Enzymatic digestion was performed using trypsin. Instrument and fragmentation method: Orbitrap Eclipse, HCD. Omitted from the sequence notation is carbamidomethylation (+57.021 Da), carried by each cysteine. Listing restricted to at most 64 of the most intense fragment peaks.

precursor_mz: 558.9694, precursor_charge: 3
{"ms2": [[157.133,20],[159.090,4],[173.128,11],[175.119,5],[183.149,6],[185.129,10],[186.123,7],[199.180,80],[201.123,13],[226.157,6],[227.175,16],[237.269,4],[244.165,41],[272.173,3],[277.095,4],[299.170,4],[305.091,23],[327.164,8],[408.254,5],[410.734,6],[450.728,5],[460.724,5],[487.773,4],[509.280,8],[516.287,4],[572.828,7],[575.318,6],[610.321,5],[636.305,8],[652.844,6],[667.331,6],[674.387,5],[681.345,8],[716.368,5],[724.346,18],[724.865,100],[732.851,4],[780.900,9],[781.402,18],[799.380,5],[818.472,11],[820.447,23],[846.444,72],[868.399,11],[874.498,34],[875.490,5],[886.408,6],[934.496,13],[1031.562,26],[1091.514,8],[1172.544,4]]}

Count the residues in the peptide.
15 residues long.

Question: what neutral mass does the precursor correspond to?
First m/z − 1.00728, then × 3: 1673.886 Da.

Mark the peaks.
175.119: y1 +R
636.305: y5
846.444: y7 +PL
487.773: y8++ +K
1031.562: y9 +G
516.287: y9++
572.828: y10++ +I
652.844: y11++ +C
681.345: y12++ +G
724.865: y13++ +S
781.402: y14++ +I
227.175: b2 +LI
716.368: y13-NH3++
199.180: a2
173.128: internal IS-CO
186.123: internal GK
201.123: internal IS
305.091: internal SGC

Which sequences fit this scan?
- LISGCIGKPLGEQFR (confidence 99%)

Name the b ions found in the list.
b2.

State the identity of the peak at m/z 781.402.
The peak at m/z 781.402 belongs to y14++, i.e. the last 14 residues (ISGCIGKPLGEQFR), charge 2+.

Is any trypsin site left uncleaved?
No.